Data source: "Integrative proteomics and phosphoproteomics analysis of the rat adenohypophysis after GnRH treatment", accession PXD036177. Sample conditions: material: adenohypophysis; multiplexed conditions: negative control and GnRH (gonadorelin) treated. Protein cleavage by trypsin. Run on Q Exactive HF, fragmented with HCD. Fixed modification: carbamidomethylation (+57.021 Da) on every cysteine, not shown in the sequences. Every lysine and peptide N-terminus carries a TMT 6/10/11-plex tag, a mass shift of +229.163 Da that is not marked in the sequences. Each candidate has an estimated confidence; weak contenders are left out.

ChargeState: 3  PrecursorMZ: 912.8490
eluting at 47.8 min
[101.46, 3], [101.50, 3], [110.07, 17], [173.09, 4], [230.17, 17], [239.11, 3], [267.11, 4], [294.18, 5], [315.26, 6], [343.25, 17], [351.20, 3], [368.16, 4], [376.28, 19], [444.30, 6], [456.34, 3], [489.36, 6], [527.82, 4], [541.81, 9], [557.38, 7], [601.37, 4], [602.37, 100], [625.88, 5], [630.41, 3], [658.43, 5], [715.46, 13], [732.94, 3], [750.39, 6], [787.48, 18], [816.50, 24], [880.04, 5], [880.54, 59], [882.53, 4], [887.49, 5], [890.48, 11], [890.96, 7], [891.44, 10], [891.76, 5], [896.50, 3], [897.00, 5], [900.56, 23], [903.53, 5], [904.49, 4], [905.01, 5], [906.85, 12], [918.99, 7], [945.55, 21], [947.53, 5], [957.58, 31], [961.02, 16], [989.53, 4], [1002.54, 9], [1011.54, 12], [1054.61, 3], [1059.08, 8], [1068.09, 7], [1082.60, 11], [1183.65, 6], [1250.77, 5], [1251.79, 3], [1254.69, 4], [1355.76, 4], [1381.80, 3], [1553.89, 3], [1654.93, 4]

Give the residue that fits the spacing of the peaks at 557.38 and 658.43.
gap=101.05; residue=threonine (T); residue mass=101.05

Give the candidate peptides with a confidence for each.
ITLTEIGPPVMTATHETIPEK [99%]

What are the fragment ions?
376.28 -> y1 +K, 602.37 -> y3 +PE, 715.46 -> y4 +I, 816.50 -> y5 +T, 945.55 -> y6 +E, 1082.60 -> y7 +H, 541.81 -> y7 2+, 1183.65 -> y8 +T, 1254.69 -> y9 +A, 890.48 -> y14 2+, 918.99 -> y15 2+ +G, 343.25 -> b1 +I, 444.30 -> b2 +T, 557.38 -> b3 +L, 658.43 -> b4 +T, 787.48 -> b5 +E, 900.56 -> b6 +I, 957.58 -> b7 +G, 1250.77 -> b10 +PPV, 1381.80 -> b11 +M, 1553.89 -> b13 +TA, 1654.93 -> b14 +T, 896.50 -> b15 2+ +H, 961.02 -> b16 2+ +E, 1011.54 -> b17 2+ +T, 1068.09 -> b18 2+ +I, 887.49 -> b15-H2O 2+, 1002.54 -> b17-H2O 2+, 1059.08 -> b18-H2O 2+, 315.26 -> a1, 906.85 -> parent-H2O 3+, 173.09 -> TA internal, 239.11 -> TH internal, 267.11 -> HE internal, 294.18 -> PPV internal, 351.20 -> GPPV internal, 368.16 -> THE internal, 110.07 -> Imm-H, 230.17 -> whole tag, 897.00 -> b15 2+ isotope

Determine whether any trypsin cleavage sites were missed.
None present.

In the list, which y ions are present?
y1, y3, y4, y5, y6, y7, y8, y9, y14 and y15.

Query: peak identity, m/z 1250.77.
m/z 1250.77 represents b10, namely the first 10 residues (ITLTEIGPPV), charge 1+.

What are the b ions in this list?
b1, b2, b3, b4, b5, b6, b7, b10, b11, b13, b14, b15, b16, b17 and b18.